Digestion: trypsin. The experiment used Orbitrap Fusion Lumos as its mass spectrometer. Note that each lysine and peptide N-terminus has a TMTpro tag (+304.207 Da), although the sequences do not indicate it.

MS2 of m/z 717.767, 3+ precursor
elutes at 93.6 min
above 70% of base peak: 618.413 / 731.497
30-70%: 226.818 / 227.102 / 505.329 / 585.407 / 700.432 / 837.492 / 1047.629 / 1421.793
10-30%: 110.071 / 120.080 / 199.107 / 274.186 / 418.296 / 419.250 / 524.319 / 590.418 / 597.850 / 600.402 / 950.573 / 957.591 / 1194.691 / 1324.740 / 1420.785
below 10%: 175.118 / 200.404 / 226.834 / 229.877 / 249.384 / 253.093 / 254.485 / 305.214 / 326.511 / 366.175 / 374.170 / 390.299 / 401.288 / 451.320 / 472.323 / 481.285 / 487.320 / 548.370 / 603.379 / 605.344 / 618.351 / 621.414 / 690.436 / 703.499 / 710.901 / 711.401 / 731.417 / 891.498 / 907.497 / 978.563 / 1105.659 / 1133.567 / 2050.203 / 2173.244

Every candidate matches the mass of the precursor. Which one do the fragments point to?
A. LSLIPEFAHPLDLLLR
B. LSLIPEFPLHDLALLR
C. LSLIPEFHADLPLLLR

(B)
Matching the b and y ions to the spectrum gives 13 for A, 19 for B and 13 for C.

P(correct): 99%
Annotated peaks: 110.071 (imm(H)); 120.080 (imm(F)); 175.118 (y1+); 199.107 (int(PE-CO)); 227.102 (int(PE)); 253.093 (int(HD)); 305.214 (tag ion); 366.175 (int(LHD)); 374.170 (int(PEF)); 390.299 (a1+); 401.288 (y3+); 418.296 (b1+); 419.250 (y7++); 472.323 (y4+); 487.320 (b2-H2O+); 505.329 (b2+); 524.319 (y9++); 585.407 (y5+); 590.418 (a3+); 597.850 (y10++); 600.402 (b3-H2O+); 618.413 (b3+); 700.432 (y6+); 703.499 (a4+); 710.901 (y12++); 711.401 (y12++ isotope); 731.497 (b4+); 837.492 (y7+); 950.573 (y8+); 957.591 (b6+); 1047.629 (y9+); 1194.691 (y10+); 1420.785 (y12+)